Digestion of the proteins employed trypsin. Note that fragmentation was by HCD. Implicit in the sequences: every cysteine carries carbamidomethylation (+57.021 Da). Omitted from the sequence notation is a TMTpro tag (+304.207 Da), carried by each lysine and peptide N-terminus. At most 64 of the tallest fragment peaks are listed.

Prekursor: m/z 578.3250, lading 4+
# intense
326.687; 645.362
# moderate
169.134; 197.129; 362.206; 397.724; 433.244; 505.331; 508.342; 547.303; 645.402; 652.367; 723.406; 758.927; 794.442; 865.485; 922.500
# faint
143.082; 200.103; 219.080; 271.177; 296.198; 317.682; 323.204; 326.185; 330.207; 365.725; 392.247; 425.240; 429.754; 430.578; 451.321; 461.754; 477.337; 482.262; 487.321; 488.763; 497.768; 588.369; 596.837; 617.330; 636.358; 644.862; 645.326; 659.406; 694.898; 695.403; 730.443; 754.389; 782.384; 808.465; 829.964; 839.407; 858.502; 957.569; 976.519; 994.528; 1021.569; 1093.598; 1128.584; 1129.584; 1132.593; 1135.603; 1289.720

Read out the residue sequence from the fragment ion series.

For precursor m/z 578.3250 and charge 4+: neutral mass 2309.271 Da.

y ladder from the C-terminus, baseline water + proton = 19.018:
y1 451.321: +432.303 = K(+304.21)
y2 508.342: +57.021 = G
y3 645.402: +137.060 = H
y4 808.465: +163.063 = Y
y? 994.528: +186.063 = possibly W, or A + D, or E + G (order not shown)
y? 1093.598: +99.070 = V
y? 1289.720: +196.122 = possibly P + V (order not shown)
MH+ exceeds the last y ion by 1020.56, corresponding to an unresolved gap

Take a proton (1.007) as the start and read the b series from the N-terminus:
b1 392.247: +391.240 = S with the terminal +304.21
b2 505.331: +113.084 = L/I
b3 652.367: +147.036 = M(+15.99)
b4 723.406: +71.039 = A
b5 794.442: +71.036 = A
b6 865.485: +71.043 = A
b7 922.500: +57.015 = G
b8 1021.569: +99.069 = V

The steps fix SLM(ox)AAAGV{196.122}V{186.063}YHGK, where a mass stands for residues that they leave open. L stands for leucine or isoleucine, which have the same mass.

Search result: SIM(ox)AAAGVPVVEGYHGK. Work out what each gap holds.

PV weighs 196.121, for the gap of 196.122.
EG weighs 186.064, for the gap of 186.063.
Peptide mass: 2309.270 Da (calculated).

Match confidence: 0.99
Peak labels:
mz,ion
143.082,int. AA
169.134,int. VP-CO
197.129,int. VP
200.103,int. AAG
219.080,int. M(ox)A
296.198,int. VPV
323.204,y3++
392.247,b1+
425.240,int. PVVE
430.578,y9+++
433.244,y5++
451.321,y1+
477.337,a2+
482.262,int. PVVEG
487.321,b2-H2O+
488.763,y6-H2O++
497.768,y6++
505.331,b2+
508.342,y2+
547.303,y7++
588.369,b3-CH4SO+
596.837,y8++
636.358,y9-H2O++
645.326,int. PVVEGY
645.362,y9++
645.402,y3+
652.367,b3+
659.406,b4-CH4SO+
694.898,y10++
695.403,y10++ isotope
723.406,b4+
730.443,b5-CH4SO+
758.927,y12++
794.442,b5+
808.465,y4+
829.964,y14++
858.502,b7-CH4SO+
865.485,b6+
922.500,b7+
957.569,b8-CH4SO+
976.519,y6-H2O+
994.528,y6+
1021.569,b8+
1093.598,y7+
1289.720,y9+